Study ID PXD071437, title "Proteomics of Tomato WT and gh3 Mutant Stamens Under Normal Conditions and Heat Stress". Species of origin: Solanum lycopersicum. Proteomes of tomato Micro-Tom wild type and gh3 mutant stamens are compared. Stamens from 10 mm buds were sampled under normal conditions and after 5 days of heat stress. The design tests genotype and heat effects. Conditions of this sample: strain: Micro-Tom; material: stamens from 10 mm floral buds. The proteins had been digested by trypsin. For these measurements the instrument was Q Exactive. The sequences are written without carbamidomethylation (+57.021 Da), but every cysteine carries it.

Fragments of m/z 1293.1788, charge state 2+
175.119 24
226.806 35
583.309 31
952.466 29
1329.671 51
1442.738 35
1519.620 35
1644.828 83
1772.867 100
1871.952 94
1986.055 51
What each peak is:
ion	m/z
y1 +R	175.119
y8	952.466
y11 +YTL	1329.671
y12 +L	1442.738
y14 +SD	1644.828
y15 +Q	1772.867
y16 +V	1871.952
b6-H2O	583.309
Assignment: ATSDLLLVQSDLYTLTDEGYVIR
Match confidence: very likely, 90%
Competing matches: nothing close
Modifications: none; Molecular formula: C115H185N27O40; Mass error: +6.1 ppm; Explained intensity: 79%; Bond coverage: 7 of 22; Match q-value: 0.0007; Organism: Solanum lycopersicum; Neutral mass: 2584.343 Da; Order not fixed by the main ion series: A1-L7, S10-D11, Y13-L15, T16-I22